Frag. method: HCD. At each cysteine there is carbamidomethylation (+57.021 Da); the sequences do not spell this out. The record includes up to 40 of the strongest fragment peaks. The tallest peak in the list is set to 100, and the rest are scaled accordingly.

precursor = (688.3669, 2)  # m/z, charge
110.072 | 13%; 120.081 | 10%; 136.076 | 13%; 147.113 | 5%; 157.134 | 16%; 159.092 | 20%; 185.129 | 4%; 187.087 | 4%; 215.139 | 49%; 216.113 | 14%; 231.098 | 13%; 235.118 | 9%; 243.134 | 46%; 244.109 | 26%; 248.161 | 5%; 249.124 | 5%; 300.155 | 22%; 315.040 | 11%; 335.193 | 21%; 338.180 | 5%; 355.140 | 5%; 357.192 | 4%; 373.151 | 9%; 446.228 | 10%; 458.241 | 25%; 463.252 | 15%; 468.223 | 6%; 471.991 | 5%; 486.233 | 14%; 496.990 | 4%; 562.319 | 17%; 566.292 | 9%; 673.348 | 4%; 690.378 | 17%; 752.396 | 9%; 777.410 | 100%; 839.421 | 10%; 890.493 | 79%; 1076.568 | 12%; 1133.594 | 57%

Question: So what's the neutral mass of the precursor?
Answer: 1374.719 Da; that is (m/z − 1.00728) times 2.

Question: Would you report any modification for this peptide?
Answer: No modification to report.

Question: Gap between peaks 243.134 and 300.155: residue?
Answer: The gap is 57.021, which matches glycine (G), residue mass 57.021.

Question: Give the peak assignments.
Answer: 147.113: y1, 248.161: y2, 335.193: y3, 463.252: y4, 562.319: y5, 690.378: y6, 777.410: y7, 890.493: y8, 1076.568: y9, 1133.594: y10, 243.134: b2, 300.155: b3, 486.233: b4, 446.228: y4-NH3, 673.348: y6-NH3, 468.223: b4-H2O, 215.139: a2, 458.241: a4, 216.113: internal GW-CO, 244.109: internal GW, 355.140: internal EGW-H2O, 357.192: internal GWL, 373.151: internal EGW, 159.092: Imm-W

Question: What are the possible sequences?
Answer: LEGWLSQVQSTK (very strong, 99%)

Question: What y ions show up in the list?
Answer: y1, y2, y3, y4, y5, y6, y7, y8, y9 and y10.

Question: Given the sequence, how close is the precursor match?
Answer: The deviation from the calculated m/z of 688.3644 is +3.6 ppm.

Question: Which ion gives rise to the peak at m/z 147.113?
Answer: That's y1 at m/z 147.113, in other words the last residue (K), charge 1+.

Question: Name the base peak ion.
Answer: The peak at m/z 777.410 belongs to y7, i.e. the last 7 residues (SQVQSTK), charge 1+.